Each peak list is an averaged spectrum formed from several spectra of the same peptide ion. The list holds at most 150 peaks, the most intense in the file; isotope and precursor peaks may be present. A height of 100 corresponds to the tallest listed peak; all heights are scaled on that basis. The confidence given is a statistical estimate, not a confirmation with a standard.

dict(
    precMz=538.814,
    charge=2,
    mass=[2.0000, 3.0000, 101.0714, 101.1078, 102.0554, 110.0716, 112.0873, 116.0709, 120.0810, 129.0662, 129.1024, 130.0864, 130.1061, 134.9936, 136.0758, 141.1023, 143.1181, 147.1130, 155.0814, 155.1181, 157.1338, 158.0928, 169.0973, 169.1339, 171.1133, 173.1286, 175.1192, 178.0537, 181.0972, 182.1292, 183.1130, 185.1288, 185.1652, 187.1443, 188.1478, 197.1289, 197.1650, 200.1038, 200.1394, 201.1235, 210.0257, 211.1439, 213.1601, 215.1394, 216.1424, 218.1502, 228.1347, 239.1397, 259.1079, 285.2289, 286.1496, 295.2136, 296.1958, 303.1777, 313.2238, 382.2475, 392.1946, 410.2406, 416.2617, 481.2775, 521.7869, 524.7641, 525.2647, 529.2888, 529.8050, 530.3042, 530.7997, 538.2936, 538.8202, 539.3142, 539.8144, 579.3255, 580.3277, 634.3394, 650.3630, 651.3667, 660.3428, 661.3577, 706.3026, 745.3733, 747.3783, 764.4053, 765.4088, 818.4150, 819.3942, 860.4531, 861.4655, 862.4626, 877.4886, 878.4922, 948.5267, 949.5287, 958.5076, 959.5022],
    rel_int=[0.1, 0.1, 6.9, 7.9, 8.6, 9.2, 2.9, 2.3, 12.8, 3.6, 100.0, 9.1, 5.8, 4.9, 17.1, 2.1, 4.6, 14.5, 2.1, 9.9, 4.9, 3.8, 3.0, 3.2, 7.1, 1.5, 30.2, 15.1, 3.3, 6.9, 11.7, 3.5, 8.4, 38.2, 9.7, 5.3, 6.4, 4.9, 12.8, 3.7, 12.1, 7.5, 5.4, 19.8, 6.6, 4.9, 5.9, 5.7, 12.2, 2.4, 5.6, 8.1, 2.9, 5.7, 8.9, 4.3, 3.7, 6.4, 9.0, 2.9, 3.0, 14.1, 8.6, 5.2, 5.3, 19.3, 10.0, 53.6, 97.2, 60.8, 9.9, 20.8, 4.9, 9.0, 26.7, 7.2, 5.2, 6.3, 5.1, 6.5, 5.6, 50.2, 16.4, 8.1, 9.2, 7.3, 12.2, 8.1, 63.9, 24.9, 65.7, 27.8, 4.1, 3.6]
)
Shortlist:
1. KALNAYLQR | 0.99
PTMs: none
Monoisotopic mass: 1075.6138 Da
Intensity explained: 55%
Marked peaks:
precursor++	538.8202
y8	948.5267
y7	877.4886
precursor++ iso1	539.3142
y6	764.4053
y1	175.1192
y8 iso1	949.5287
y5	650.3630
y7 iso1	878.4922
y4	579.3255
precursor-NH3++	530.3042
immonium Y	136.0758
y6 iso1	765.4088
b2	200.1394
b2-NH3	183.1130
precursor-NH3++ iso1	530.7997
precursor++ iso2	539.8144
y3	416.2617
b3	313.2238
b3-H2O	295.2136
a1	101.1078
y5 iso1	651.3667
b2-H2O	182.1292
immonium Q	101.0714
b4-NH3	410.2406
internal-LN	228.1347
y2	303.1777
y2-NH3	286.1496
y6-NH3	747.3783
precursor-H2O++	529.8050
internal-AL-CO	157.1338
y4 iso1	580.3277
y1-NH3	158.0928
internal-AL	185.1288
b5-NH3	481.2775
immonium R-NH3	112.0873
b3-NH3	296.1958
a3	285.2289

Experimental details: Species: Escherichia coli. Fragmented using HCD.